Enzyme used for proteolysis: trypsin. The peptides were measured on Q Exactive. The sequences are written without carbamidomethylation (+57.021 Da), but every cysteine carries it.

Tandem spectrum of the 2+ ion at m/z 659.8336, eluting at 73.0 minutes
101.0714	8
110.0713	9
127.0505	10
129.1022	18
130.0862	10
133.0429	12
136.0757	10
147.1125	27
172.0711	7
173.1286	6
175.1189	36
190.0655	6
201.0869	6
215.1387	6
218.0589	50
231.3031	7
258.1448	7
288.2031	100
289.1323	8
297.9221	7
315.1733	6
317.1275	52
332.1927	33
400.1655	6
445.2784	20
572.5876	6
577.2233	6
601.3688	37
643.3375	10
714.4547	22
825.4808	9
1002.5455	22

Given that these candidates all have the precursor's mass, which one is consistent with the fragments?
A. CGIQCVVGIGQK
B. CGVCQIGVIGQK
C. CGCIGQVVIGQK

B, sequence CGVCQIGVIGQK. Match counts for b and y ions: 5 for A, 8 for B and 4 for C.

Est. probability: 99%
Peak annotations: 101.07: Imm-Q, 129.10: y(1)-H2O, 130.09: y(1)-NH3, 133.04: a(1), 147.11: y(1), 190.07: a(2), 218.06: b(2), 258.14: y(2)-NH3, 289.13: a(3), 317.13: b(3), 332.19: y(3), 445.28: y(4), 601.37: y(6), 714.45: y(7), 825.48: y(8)-NH3, 1002.55: y(9)